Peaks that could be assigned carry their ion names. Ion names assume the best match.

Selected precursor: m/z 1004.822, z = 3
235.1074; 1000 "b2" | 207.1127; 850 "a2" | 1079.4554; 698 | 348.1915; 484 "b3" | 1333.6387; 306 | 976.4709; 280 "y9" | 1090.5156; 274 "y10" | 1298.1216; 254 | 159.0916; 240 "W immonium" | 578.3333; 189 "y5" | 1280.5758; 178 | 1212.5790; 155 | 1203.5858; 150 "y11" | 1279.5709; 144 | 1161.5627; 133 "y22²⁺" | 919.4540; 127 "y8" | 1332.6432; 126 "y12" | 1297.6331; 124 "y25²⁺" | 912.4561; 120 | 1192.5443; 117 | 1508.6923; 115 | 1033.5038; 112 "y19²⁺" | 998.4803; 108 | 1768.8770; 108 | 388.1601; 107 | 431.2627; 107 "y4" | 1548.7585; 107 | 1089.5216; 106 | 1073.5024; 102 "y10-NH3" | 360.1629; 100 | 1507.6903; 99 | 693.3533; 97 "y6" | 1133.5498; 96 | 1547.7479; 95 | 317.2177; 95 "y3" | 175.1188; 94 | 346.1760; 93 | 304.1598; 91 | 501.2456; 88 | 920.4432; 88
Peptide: SFLAGNTGAQAGGWFSKEINGPEDFNGLK (99%)
Mods: none | Molecular formula: C135H198N36O43 | Calculated mass: 3011.4413 Da | Bonds covered: 14 of 28 | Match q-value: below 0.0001
Likely also present: SGGWLDLSIPEQC(+57.02)RDFAG/2 at m/z 1004.46, with b4 388.16, b5 501.25, y9 1079.46, y10 1192.54, y11 1279.57, y13 1507.69

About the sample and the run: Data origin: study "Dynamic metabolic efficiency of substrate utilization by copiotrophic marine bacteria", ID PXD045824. Species in the dataset: Alteromonas macleodii and Ruegeria pomeroyi DSS-3. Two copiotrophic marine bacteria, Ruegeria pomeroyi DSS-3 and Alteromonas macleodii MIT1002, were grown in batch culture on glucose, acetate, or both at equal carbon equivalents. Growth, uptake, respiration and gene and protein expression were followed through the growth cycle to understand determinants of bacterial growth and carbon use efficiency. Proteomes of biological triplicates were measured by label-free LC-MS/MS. Sample details: strain: DSS-3; material: cells; medium: glucose + acetate. Peptides were generated by digestion with trypsin. These spectra were measured on Orbitrap Fusion.